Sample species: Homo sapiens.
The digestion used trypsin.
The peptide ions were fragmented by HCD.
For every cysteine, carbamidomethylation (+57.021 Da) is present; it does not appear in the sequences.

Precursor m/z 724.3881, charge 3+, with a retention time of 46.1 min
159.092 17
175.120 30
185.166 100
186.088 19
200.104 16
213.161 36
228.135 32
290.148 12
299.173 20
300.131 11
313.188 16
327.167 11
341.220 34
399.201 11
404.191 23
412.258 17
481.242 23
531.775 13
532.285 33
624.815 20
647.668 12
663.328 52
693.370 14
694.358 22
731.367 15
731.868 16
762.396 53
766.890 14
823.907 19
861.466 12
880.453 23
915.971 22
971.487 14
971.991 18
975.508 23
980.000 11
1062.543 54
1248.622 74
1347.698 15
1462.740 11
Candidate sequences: {"IVQALNANVWSNVVMKNDR": 0.99}
Modified residues: none | Chemical formula: C94H155N29O28S | Mass error: +5.0 ppm | Taxon: Homo sapiens | Neutral mass: 2170.142 Da | Residues the ladder does not order: I1-V2
Peaks accounted for: imm W 159.092 | y1 175.120 | a2 185.166 | internal NA 186.088 | internal QA 200.104 | b2 213.161 | internal VQ 228.135 | y2 290.148 | internal VQA 299.173 | internal NAN 300.131 | internal QAL 313.188 | b3 341.220 | internal NANV 399.201 | y3 404.191 | b4 412.258 | y9²⁺ 531.775 | y4 532.285 | y10²⁺ 624.815 | y5 663.328 | y12²⁺ 731.367 | y12²⁺ 13C 731.868 | y6 762.396 | y13²⁺ 766.890 | y14²⁺ 823.907 | y7 861.466 | y15²⁺ 880.453 | y16²⁺ 915.971 | y17-NH3²⁺ 971.487 | y17-NH3²⁺ 13C 971.991 | y8 975.508 | y17²⁺ 980.000 | y9 1062.543 | y10 1248.622 | y11 1347.698